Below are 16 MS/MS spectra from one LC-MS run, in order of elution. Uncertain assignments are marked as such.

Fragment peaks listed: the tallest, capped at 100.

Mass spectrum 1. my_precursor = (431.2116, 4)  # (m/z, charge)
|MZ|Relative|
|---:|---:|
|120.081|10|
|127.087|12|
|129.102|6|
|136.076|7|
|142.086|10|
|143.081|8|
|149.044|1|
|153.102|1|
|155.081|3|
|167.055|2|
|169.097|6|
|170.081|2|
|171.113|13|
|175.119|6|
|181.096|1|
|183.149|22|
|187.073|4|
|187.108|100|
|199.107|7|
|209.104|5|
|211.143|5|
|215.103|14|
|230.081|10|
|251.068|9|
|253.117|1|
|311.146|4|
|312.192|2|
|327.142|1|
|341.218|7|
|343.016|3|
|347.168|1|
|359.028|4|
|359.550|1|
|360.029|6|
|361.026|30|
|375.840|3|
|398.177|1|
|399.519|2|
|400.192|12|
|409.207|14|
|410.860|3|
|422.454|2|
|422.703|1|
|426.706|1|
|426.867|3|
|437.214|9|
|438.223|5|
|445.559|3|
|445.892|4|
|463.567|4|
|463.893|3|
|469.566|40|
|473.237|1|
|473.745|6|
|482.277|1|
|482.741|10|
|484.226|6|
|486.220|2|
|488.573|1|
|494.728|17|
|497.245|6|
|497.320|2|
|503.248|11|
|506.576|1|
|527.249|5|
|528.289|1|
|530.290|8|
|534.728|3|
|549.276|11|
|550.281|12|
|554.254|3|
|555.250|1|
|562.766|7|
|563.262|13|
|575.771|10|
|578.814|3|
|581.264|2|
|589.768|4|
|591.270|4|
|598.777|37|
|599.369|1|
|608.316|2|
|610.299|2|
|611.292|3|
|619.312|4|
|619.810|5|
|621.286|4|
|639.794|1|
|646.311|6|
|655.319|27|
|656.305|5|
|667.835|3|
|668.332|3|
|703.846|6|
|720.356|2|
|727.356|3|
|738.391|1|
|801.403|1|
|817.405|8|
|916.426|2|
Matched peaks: nothing assigned
Candidate: none found
Some peaks fit a peptide that may have been co-isolated: AAGEFPVHHGDR (3+), giving b2 143.081, y1 175.119, y3 347.168, y4 484.226, y5 621.286, y6 720.356, y7 817.405

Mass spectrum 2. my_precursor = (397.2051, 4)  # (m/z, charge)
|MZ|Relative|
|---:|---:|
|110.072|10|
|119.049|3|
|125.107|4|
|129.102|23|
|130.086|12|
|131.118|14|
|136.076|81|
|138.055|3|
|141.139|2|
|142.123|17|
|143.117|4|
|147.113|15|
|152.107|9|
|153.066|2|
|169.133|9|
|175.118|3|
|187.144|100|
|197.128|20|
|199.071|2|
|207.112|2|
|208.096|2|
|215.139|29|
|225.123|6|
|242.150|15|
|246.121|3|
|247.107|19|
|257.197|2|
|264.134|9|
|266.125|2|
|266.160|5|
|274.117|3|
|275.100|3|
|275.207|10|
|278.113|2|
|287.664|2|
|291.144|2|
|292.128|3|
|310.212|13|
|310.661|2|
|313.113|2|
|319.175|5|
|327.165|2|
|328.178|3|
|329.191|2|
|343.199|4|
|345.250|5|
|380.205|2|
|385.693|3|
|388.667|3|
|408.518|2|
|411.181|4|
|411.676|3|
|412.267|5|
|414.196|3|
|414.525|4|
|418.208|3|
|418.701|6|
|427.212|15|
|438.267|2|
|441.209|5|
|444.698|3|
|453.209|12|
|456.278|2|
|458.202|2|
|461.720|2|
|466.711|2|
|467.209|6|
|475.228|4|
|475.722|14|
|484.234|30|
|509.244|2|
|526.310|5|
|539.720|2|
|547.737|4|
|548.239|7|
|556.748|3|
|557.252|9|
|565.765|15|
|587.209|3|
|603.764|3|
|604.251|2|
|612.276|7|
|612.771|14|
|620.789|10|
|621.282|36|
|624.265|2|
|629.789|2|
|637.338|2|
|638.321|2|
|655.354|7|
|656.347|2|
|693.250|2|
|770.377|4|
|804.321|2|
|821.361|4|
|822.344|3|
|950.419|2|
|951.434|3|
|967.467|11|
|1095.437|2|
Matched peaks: nothing assigned
Candidate: unknown

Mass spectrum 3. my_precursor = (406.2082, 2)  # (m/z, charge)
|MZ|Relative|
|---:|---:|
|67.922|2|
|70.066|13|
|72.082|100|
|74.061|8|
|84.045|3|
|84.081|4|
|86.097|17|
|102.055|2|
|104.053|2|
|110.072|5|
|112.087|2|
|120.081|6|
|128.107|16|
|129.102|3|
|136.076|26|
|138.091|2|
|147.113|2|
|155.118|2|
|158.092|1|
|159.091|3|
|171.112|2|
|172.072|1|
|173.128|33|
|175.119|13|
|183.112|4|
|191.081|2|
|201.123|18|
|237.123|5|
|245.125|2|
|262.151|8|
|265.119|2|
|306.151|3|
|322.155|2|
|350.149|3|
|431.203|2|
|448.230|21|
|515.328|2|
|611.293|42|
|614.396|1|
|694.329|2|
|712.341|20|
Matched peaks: nothing assigned
Candidate: unknown

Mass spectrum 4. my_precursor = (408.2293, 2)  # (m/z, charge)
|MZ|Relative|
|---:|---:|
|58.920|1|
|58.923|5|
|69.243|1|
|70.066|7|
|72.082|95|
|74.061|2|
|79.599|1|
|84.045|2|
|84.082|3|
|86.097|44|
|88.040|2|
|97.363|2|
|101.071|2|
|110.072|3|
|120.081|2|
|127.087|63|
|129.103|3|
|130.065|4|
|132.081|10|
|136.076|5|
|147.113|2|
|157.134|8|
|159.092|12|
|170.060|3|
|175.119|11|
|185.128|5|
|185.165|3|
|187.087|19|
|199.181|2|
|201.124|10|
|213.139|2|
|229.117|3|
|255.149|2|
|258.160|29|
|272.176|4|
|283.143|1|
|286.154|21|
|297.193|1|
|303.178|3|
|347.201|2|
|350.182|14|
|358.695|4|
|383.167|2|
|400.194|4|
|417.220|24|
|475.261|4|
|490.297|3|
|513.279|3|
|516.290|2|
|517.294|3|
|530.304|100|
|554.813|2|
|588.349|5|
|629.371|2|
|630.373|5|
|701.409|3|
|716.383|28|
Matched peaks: nothing assigned
Candidate: none found

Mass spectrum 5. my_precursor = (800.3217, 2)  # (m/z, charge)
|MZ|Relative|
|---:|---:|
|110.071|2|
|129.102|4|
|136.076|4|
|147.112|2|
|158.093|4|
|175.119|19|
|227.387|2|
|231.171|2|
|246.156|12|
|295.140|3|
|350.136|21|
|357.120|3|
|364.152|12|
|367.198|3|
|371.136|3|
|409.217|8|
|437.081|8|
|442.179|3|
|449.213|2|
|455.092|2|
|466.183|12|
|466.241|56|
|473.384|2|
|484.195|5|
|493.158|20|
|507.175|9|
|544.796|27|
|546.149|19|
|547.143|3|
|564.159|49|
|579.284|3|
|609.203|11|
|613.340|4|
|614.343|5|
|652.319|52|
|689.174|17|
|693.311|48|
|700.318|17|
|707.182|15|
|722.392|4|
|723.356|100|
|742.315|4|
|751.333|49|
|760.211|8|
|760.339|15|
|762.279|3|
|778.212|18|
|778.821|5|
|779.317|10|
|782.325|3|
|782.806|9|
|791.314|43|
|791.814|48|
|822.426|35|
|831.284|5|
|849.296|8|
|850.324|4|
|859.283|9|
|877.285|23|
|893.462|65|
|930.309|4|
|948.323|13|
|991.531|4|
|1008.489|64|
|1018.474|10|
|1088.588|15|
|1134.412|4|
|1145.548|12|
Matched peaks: nothing assigned
Candidate: unassigned

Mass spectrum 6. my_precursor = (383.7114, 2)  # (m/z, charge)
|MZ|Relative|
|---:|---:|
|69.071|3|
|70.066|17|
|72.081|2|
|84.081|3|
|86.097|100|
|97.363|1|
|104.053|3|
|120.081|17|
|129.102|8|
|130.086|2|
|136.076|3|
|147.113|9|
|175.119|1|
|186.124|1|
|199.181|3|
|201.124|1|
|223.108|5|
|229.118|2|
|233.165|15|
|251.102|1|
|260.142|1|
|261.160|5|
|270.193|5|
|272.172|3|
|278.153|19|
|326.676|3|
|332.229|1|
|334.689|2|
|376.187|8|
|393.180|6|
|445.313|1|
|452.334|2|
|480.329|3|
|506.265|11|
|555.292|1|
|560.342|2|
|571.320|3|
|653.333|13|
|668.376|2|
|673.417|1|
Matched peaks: nothing assigned
Candidate: no reliable match

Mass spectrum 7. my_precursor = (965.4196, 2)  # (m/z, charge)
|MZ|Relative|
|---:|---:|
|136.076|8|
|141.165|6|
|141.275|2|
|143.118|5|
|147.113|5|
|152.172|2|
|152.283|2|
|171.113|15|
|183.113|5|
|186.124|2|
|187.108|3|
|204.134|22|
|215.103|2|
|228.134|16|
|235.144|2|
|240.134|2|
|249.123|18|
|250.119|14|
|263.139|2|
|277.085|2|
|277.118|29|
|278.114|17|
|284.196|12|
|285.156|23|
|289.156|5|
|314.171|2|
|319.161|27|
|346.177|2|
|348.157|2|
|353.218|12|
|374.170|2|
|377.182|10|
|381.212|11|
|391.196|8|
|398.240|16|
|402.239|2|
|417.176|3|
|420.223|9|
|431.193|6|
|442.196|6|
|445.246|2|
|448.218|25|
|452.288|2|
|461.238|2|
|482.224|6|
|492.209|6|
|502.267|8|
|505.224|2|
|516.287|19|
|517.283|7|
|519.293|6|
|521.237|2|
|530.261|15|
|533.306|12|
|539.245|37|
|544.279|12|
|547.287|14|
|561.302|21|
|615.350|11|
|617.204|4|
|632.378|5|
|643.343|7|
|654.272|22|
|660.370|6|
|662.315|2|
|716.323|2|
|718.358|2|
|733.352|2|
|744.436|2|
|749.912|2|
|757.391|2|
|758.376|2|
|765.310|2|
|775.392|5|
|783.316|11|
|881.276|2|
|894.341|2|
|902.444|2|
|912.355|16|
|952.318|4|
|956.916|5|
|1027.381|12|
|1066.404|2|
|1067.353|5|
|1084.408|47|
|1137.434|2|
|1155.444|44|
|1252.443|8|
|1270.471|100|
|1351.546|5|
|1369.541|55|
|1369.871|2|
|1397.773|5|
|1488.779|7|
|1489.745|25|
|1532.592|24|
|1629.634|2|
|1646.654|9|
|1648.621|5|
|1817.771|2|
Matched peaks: nothing assigned
Candidate: no peptide assigned

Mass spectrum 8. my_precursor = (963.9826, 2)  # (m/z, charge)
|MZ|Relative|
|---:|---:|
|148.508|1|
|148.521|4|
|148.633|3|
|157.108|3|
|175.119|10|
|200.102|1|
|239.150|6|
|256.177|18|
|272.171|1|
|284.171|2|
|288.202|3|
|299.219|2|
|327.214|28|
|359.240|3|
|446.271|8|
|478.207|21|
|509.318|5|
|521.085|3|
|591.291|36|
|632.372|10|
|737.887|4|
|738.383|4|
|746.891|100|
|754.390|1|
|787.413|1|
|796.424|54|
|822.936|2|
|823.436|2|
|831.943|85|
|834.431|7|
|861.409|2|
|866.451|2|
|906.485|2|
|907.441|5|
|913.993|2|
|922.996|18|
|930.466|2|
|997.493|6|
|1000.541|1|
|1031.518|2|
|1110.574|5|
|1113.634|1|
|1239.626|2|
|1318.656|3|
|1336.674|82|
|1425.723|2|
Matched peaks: nothing assigned
Candidate: unassigned

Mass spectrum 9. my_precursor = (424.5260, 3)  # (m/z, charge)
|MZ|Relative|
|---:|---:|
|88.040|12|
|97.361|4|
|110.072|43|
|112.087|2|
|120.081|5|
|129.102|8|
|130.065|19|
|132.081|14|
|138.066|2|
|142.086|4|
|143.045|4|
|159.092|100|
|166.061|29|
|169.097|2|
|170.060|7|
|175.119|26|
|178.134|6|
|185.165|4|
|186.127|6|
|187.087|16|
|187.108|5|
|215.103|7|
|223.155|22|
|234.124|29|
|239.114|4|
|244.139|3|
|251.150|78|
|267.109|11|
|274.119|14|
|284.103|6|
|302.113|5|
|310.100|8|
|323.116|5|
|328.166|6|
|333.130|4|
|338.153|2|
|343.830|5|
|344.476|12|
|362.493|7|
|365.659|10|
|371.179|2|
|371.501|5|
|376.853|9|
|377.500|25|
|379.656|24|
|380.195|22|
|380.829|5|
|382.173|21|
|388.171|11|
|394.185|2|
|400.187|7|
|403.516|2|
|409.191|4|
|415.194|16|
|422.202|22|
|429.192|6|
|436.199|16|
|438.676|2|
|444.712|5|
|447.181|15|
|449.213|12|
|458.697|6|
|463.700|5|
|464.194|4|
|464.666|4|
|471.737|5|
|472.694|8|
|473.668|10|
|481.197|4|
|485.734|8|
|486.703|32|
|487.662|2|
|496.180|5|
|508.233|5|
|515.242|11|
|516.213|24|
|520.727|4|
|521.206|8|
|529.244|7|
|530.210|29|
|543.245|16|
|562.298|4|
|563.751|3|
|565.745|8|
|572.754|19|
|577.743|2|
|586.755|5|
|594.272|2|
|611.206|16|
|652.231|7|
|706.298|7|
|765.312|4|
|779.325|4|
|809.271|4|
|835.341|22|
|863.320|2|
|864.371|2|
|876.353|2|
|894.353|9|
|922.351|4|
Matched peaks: nothing assigned
Candidate: no peptide assigned

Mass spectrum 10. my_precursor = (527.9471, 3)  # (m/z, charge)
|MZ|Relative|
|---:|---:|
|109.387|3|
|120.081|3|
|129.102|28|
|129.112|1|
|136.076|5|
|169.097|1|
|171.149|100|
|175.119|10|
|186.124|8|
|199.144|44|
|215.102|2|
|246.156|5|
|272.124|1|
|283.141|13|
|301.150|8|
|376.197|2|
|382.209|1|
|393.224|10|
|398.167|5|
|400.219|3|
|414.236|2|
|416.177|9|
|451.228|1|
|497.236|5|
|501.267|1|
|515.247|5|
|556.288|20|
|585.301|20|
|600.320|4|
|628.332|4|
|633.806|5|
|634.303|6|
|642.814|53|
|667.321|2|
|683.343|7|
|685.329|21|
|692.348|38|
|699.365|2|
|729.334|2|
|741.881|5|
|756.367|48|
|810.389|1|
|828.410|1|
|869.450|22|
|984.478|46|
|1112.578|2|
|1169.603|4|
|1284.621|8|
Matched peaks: nothing assigned
Candidate: no confident match

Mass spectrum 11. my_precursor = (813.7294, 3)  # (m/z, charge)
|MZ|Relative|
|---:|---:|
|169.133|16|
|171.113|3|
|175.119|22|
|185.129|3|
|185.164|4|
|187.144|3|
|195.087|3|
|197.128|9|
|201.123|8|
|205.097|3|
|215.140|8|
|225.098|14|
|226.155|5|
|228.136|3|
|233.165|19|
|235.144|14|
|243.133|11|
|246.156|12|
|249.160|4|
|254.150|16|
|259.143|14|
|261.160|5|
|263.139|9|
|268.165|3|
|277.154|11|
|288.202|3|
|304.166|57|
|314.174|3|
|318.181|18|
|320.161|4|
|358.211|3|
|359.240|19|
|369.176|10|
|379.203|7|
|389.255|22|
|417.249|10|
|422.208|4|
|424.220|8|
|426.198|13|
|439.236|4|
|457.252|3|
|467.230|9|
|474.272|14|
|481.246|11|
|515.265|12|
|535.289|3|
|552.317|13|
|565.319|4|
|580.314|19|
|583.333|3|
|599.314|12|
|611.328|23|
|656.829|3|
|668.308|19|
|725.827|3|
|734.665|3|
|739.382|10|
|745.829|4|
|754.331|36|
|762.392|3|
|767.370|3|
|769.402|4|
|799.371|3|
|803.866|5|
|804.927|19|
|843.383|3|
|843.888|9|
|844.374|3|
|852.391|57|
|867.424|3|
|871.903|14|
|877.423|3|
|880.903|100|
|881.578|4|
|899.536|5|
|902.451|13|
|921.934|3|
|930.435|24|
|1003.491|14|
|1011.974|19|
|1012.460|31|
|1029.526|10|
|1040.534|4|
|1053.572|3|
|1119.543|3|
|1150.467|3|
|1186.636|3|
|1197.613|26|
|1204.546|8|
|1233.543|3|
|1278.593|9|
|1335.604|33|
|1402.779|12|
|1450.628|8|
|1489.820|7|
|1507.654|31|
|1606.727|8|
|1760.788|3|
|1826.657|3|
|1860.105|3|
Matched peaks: nothing assigned
Candidate: unassigned

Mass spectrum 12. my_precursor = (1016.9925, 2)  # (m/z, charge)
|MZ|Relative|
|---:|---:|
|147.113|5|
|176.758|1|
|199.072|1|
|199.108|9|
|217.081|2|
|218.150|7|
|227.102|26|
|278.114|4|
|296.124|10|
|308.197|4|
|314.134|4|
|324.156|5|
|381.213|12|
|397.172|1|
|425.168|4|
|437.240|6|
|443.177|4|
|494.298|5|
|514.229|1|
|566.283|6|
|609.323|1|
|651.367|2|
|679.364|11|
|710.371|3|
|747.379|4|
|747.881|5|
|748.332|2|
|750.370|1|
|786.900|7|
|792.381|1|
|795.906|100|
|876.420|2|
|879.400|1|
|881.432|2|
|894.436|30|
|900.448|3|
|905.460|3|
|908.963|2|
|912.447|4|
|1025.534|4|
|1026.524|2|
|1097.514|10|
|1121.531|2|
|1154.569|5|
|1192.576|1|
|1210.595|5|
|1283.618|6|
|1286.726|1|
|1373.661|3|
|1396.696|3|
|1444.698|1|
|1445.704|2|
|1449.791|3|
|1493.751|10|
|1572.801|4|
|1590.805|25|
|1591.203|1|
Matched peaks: nothing assigned
Candidate: unassigned

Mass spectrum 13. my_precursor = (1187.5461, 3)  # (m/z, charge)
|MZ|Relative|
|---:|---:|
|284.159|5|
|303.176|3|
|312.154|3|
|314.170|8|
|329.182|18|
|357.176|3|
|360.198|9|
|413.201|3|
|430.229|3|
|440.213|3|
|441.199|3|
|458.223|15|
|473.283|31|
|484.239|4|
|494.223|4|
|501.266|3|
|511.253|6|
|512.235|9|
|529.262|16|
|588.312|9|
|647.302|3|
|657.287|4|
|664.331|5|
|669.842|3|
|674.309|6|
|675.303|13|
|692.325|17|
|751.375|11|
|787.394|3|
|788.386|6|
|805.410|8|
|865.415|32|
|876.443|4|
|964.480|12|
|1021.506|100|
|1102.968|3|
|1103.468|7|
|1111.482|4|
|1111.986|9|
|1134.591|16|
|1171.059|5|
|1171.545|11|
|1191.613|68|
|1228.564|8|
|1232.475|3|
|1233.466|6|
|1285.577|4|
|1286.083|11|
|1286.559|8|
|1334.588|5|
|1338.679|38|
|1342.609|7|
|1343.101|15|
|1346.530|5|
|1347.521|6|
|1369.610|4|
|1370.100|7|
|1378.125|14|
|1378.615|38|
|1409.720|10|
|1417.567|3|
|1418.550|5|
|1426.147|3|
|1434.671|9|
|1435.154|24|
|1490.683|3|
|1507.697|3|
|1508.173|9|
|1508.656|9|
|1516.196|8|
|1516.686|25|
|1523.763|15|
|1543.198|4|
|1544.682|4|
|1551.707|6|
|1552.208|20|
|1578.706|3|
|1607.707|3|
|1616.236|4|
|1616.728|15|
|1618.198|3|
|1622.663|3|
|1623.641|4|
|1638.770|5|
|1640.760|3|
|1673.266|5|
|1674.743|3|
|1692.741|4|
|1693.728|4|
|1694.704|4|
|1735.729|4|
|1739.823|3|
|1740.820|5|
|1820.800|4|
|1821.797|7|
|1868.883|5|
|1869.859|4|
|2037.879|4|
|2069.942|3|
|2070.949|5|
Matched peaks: nothing assigned
Candidate: no confident match

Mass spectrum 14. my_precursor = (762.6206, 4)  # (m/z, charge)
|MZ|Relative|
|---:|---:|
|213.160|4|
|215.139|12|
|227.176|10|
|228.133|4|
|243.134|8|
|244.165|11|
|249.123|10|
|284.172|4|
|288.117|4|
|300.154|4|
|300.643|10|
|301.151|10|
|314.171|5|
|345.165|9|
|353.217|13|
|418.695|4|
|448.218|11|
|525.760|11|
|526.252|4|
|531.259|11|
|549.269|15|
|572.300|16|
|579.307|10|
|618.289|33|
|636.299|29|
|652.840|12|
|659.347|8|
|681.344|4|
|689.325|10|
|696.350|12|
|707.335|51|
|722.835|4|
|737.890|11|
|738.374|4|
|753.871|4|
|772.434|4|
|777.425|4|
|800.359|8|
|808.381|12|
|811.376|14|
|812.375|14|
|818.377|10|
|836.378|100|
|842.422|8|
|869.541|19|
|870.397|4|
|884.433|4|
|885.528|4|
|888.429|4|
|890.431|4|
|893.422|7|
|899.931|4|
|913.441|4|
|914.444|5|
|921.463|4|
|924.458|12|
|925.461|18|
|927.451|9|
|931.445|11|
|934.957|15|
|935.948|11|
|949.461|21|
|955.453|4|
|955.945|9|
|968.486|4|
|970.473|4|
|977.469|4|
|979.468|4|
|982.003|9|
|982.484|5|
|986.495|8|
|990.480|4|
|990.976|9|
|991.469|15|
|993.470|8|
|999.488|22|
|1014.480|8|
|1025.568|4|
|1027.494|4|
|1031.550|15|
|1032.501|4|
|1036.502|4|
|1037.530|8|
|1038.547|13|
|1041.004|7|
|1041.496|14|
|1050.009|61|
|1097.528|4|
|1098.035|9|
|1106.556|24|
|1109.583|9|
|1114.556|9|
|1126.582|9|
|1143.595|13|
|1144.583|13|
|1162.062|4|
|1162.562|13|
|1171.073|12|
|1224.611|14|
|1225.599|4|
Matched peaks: nothing assigned
Candidate: no reliable match

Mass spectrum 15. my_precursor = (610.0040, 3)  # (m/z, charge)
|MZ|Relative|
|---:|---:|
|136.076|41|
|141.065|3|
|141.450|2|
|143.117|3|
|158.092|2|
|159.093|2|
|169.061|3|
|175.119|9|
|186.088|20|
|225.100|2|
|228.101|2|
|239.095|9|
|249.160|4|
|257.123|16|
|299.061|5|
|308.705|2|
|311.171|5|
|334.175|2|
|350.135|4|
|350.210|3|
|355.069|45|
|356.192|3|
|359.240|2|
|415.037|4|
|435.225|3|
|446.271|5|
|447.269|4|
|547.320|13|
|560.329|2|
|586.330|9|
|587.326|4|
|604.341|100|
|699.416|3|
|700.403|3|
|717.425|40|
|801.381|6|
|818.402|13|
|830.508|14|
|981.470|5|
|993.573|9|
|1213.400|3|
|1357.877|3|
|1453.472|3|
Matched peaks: nothing assigned
Candidate: no confident match

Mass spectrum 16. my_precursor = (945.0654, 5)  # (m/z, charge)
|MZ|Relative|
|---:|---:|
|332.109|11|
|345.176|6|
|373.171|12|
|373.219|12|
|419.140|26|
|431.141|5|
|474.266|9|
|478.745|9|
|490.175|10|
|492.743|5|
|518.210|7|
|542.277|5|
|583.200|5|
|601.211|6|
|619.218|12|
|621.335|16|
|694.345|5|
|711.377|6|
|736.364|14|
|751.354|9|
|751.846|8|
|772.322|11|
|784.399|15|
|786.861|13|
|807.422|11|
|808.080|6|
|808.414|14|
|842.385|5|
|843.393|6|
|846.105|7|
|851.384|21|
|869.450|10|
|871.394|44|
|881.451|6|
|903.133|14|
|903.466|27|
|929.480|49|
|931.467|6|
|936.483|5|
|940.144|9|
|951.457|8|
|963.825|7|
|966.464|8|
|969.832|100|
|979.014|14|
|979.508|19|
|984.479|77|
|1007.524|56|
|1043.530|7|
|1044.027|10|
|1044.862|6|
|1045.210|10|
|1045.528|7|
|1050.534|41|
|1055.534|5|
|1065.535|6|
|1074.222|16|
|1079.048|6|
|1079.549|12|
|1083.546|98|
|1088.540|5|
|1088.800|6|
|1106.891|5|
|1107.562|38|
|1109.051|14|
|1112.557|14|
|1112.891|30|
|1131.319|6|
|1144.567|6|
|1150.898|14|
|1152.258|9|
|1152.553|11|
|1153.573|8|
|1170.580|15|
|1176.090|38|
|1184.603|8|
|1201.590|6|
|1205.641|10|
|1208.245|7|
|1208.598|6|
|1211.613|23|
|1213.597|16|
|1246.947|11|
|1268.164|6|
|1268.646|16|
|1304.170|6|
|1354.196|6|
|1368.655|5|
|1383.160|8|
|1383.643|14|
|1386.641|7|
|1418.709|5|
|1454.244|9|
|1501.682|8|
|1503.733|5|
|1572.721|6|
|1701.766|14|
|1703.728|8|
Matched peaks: nothing assigned
Candidate: no reliable match

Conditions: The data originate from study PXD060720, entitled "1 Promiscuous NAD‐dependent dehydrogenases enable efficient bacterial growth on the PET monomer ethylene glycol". The sample was prepared from Paracoccus denitrificans SD1. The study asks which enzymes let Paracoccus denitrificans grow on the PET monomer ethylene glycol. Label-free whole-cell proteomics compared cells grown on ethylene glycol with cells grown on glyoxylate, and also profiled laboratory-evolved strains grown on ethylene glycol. Experimental condition: material: cells. Protein digestion was performed with trypsin. The peptide ions were fragmented by HCD; the mass spectrometer was Orbitrap Exploris 480.